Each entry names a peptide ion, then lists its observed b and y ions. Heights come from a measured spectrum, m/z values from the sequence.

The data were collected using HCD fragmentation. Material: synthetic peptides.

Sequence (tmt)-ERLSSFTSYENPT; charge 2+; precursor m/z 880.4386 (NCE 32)
217.118 = 769 [y2]; 331.161 = 120 [y3]; 359.213 = 20 [b1]; 475.269 = 10 [b6^2]; 515.314 = 20 [b2]
525.793 = 30 [b7^2]; 569.309 = 100 [b8^2]; 628.398 = 10 [b3]; 650.840 = 170 [b9^2]; 715.362 = 599 [b10^2]
772.383 = 999 [b11^2]; 802.462 = 10 [b5]; 820.910 = 70 [b12^2]; 949.530 = 30 [b6]; 1050.578 = 20 [b7]
1137.610 = 40 [b8]; 1300.673 = 40 [b9]; 1429.716 = 110 [b10]; 1543.759 = 150 [b11]

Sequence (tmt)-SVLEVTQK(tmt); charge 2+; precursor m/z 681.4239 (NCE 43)
317.202 = 999 [b1]; 376.276 = 240 [y1]; 416.271 = 659 [b2]; 504.334 = 100 [y2]; 529.355 = 420 [b3]
605.382 = 140 [y3]; 658.397 = 579 [b4]; 704.450 = 60 [y4]; 757.466 = 80 [b5]; 833.493 = 30 [y5]
858.513 = 20 [b6]; 946.577 = 20 [y6]

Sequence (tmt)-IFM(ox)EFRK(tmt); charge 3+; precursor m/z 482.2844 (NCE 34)
340.226 = 999 [y3^2]; 343.254 = 80 [b1]; 376.276 = 140 [y1]; 404.748 = 20 [y4^2]; 490.323 = 110 [b2]
535.289 = 10 [b6^2]; 551.799 = 20 [y6^2]; 637.358 = 40 [b3]; 766.401 = 70 [b4]

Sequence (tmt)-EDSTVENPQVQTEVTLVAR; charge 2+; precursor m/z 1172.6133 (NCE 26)
175.119 = 230 [y1]; 246.156 = 120 [y2]; 345.224 = 70 [y3]; 359.213 = 240 [b1]; 458.309 = 60 [y4]
474.240 = 739 [b2]; 559.356 = 110 [y5]; 561.272 = 180 [b3]; 658.425 = 170 [y6]; 662.319 = 390 [b4]
670.880 = 20 [y12^2]; 761.388 = 470 [b5]; 787.467 = 70 [y7]; 888.515 = 150 [y8]; 890.430 = 709 [b6]
1004.473 = 999 [b7]; 1016.573 = 250 [y9]; 1101.526 = 50 [b8]; 1115.642 = 140 [y10]; 1229.585 = 190 [b9]
1243.700 = 60 [y11]; 1328.653 = 220 [b10]; 1340.753 = 949 [y12]; 1454.796 = 410 [y13]; 1557.759 = 20 [b12]
1583.839 = 270 [y14]; 1682.907 = 90 [y15]; 1686.802 = 40 [b13]; 1783.955 = 40 [y16]; 1785.870 = 40 [b14]
1870.987 = 180 [y17]; 1986.014 = 50 [y18]

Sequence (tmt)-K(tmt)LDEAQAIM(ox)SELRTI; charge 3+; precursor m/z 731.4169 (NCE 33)
132.102 = 20 [y1]; 233.150 = 50 [y2]; 294.218 = 60 [b1^2]; 350.760 = 70 [b2^2]; 389.251 = 60 [y3]
408.273 = 949 [b3^2]; 433.226 = 20 [y7^2]; 472.794 = 320 [b4^2]; 489.768 = 30 [y8^2]; 502.335 = 380 [y4]
508.313 = 260 [b5^2]; 572.342 = 779 [b6^2]; 587.428 = 20 [b1]; 607.861 = 999 [b7^2]; 631.377 = 50 [y5]
664.403 = 500 [b8^2]; 718.409 = 220 [y6]; 737.921 = 130 [b9^2]; 781.437 = 50 [b10^2]; 815.539 = 30 [b3]
845.958 = 120 [b11^2]; 865.445 = 150 [y7]; 902.500 = 20 [b12^2]; 944.582 = 20 [b4]; 978.529 = 90 [y8]
980.551 = 20 [b13^2]; 1015.619 = 40 [b5]; 1049.566 = 90 [y9]; 1143.677 = 40 [b6]; 1177.625 = 20 [y10]
1214.714 = 30 [b7]; 1248.662 = 30 [y11]; 1327.799 = 10 [b8]; 1377.704 = 70 [y12]

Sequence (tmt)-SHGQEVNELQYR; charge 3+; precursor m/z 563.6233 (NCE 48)
175.119 = 340 [y1]; 227.634 = 999 [b2^2]; 256.145 = 280 [b3^2]; 317.202 = 380 [b1]; 320.174 = 539 [b4^2]
338.182 = 110 [y2]; 384.696 = 140 [b5^2]; 434.230 = 10 [b6^2]; 454.261 = 230 [b2]; 466.241 = 80 [y3]
511.283 = 280 [b3]; 579.325 = 100 [y4]; 639.341 = 80 [b4]; 708.367 = 50 [y5]; 768.384 = 40 [b5]
822.410 = 100 [y6]; 921.479 = 30 [y7]; 1050.521 = 10 [y8]

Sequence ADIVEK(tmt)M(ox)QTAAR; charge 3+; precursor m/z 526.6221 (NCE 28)
175.119 = 90 [y1]; 187.071 = 50 [b2]; 300.155 = 290 [b3]; 317.193 = 60 [y3]; 347.171 = 50 [y6^2]
399.224 = 110 [b4]; 418.241 = 180 [y4]; 443.266 = 110 [b6^2]; 516.784 = 50 [b7^2]; 525.800 = 490 [y7^2]
546.299 = 160 [y5]; 590.321 = 999 [y8^2]; 639.856 = 729 [y9^2]; 693.335 = 210 [y6]; 696.398 = 140 [y10^2]
753.911 = 60 [y11^2]

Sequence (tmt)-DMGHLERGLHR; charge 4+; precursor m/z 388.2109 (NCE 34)
156.593 = 30 [y2^2]; 175.119 = 549 [y1]; 213.135 = 20 [y3^2]; 241.645 = 10 [y4^2]; 294.175 = 10 [y7^3]
312.178 = 130 [y2]; 319.696 = 70 [y5^2]; 335.663 = 100 [b4^2]; 339.862 = 280 [y8^3]; 345.197 = 460 [b1]
356.853 = 20 [b7^3]; 358.869 = 50 [y9^3]; 375.861 = 10 [b8^3]; 384.217 = 300 [y6^2]; 392.205 = 20 [b5^2]
402.549 = 70 [y10^3]; 425.262 = 40 [y3]; 440.759 = 999 [y7^2]; 456.726 = 20 [b6^2]; 459.242 = 20 [b10^3]
476.238 = 200 [b2]; 482.283 = 80 [y4]; 509.289 = 210 [y8^2]; 533.259 = 589 [b3]; 537.799 = 230 [y9^2]
563.287 = 50 [b8^2]; 603.320 = 50 [y10^2]; 619.829 = 50 [b9^2]; 670.318 = 30 [b4]

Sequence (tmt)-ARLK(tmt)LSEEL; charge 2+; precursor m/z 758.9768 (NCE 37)
132.102 = 40 [y1]; 301.207 = 60 [b1]; 457.308 = 150 [b2]; 464.329 = 210 [b4^2]; 520.871 = 170 [b5^2]
564.387 = 170 [b6^2]; 570.393 = 60 [b3]; 608.877 = 80 [y8^2]; 628.908 = 759 [b7^2]; 693.429 = 999 [b8^2]
947.561 = 110 [y6]; 1060.645 = 120 [y7]

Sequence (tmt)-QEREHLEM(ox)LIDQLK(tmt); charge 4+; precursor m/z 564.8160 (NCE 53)
303.830 = 40 [b5^3]; 322.190 = 80 [b3^2]; 341.524 = 20 [b6^3]; 358.229 = 60 [b1]; 376.276 = 859 [y1]
384.538 = 50 [b7^3]; 386.711 = 220 [b4^2]; 433.550 = 50 [b8^3]; 455.241 = 999 [b5^2]; 487.271 = 80 [b2]
489.360 = 310 [y2]; 511.783 = 330 [b6^2]; 576.304 = 799 [b7^2]; 617.418 = 60 [y3]; 643.372 = 30 [b3]
649.822 = 60 [b8^2]; 732.445 = 110 [y4]; 772.415 = 40 [b4]; 909.474 = 40 [b5]; 1151.601 = 10 [b7]

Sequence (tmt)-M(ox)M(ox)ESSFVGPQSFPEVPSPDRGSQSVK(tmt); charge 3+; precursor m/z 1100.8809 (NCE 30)
376.276 = 340 [y1]; 377.206 = 130 [b1]; 475.344 = 40 [y2]; 495.798 = 999 [y7^2]; 524.241 = 40 [b2]
562.376 = 60 [y3]; 601.838 = 110 [y9^2]; 653.284 = 80 [b3]; 690.435 = 20 [y4]; 693.881 = 569 [y11^2]
740.316 = 40 [b4]; 743.415 = 879 [y12^2]; 827.348 = 60 [b5]; 834.488 = 100 [y6]; 856.462 = 699 [y14^2]
929.997 = 210 [y15^2]; 973.513 = 200 [y16^2]; 990.589 = 60 [y7]; 1037.542 = 210 [y17^2]; 1073.484 = 529 [b7]
1086.068 = 270 [y18^2]; 1114.579 = 749 [y19^2]; 1130.506 = 230 [b8]; 1164.113 = 160 [y20^2]; 1237.647 = 90 [y21^2]
1281.163 = 110 [y22^2]; 1324.680 = 140 [y23^2]; 1355.617 = 60 [b10]; 1386.754 = 360 [y11]; 1389.201 = 50 [y24^2]
1442.649 = 40 [b11]; 1462.719 = 40 [y25^2]; 1463.183 = 60 [b25^2]; 1485.822 = 50 [y12]; 1589.718 = 70 [b12]
1711.918 = 190 [y14]; 1815.813 = 40 [b14]

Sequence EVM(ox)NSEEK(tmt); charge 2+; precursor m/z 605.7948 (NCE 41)
229.118 = 160 [b2]; 376.276 = 999 [y1]; 505.318 = 969 [y2]; 634.361 = 759 [y3]; 721.393 = 639 [y4]
835.436 = 490 [y5]

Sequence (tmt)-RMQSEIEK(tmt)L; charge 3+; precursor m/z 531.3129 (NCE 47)
132.102 = 100 [y1]; 193.639 = 380 [b1^2]; 259.160 = 50 [b2^2]; 323.189 = 130 [b3^2]; 366.705 = 140 [b4^2]
386.271 = 350 [b1]; 431.226 = 999 [b5^2]; 474.284 = 110 [y6^2]; 487.768 = 130 [b6^2]; 489.360 = 689 [y2]
517.312 = 470 [b2]; 552.289 = 200 [b7^2]; 618.402 = 719 [y3]; 645.370 = 90 [b3]; 731.486 = 220 [y4]
732.402 = 40 [b4]; 860.529 = 30 [y5]; 861.445 = 460 [b5]; 947.561 = 80 [y6]; 974.529 = 80 [b6]
1103.572 = 210 [b7]

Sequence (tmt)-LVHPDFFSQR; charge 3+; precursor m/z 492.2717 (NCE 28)
175.119 = 50 [y1]; 290.194 = 150 [b3^2]; 343.254 = 90 [b1]; 390.210 = 110 [y3]; 396.234 = 310 [b5^2]
442.323 = 460 [b2]; 448.717 = 999 [y7^2]; 469.768 = 70 [b6^2]; 517.246 = 20 [y8^2]; 537.278 = 170 [y4]
543.303 = 20 [b7^2]; 579.382 = 689 [b3]; 684.346 = 360 [y5]; 799.373 = 270 [y6]; 896.426 = 180 [y7]